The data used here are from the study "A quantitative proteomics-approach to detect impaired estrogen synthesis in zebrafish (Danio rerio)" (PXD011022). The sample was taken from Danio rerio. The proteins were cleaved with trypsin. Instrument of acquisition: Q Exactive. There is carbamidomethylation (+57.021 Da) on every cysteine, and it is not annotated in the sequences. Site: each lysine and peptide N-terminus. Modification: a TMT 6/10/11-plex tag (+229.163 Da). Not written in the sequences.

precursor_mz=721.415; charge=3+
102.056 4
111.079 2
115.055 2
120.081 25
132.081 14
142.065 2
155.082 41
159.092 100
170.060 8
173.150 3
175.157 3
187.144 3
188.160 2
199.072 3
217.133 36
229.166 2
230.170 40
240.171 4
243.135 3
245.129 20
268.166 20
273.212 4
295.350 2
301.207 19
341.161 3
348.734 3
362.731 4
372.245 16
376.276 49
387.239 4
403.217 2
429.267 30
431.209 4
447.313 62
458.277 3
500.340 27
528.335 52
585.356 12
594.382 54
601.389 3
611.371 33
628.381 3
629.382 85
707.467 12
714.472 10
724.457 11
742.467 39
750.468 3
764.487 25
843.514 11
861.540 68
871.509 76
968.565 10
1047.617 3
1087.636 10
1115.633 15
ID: AAGVTIEPFWPGLFAK [99%]
Formula: C100[13C]8H162N20[15N]2O24; Calculated monoisotopic mass: 2161.2341 Da; Matched intensity: 92%; Backbone bonds with an ion: 15 of 15; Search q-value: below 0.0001; Measured neutral mass: 2161.223 Da; Residues whose order the peaks leave open: none
Peak identities:
102.056 4 Imm-E
111.079 2 ?
115.055 2 ?
120.081 25 Imm-F
132.081 14 ?
142.065 2 ?
155.082 41 int(PG)
159.092 100 Imm-W
170.060 8 ?
173.150 3 ?
175.157 3 ?
187.144 3 ?
188.160 2 ?
199.072 3 ?
217.133 36 int(PF-CO)
229.166 2 ?
230.170 40 tag ion
240.171 4 ?
243.135 3 int(IE)
245.129 20 int(PF)
268.166 20 int(PGL)
273.212 4 a(1)
295.350 2 ?
301.207 19 b(1)
341.161 3 int(WPG)
348.734 3 ?
362.731 4 ?
372.245 16 b(2)
376.276 49 y(1)
387.239 4 ?
403.217 2 ?
429.267 30 b(3)
431.209 4 int(PFW)
447.313 62 y(2)
458.277 3 ?
500.340 27 a(4)
528.335 52 b(4)
585.356 12 ?
594.382 54 y(3)
601.389 3 a(5)
611.371 33 b(5)-H2O
628.381 3 ?
629.382 85 b(5)
707.467 12 y(4)
714.472 10 a(6)
724.457 11 b(6)-H2O
742.467 39 b(6)
750.468 3 ?
764.487 25 y(5)
843.514 11 a(7)
861.540 68 y(6)
871.509 76 b(7)
968.565 10 b(8)
1047.617 3 y(7)
1087.636 10 a(9)
1115.633 15 b(9)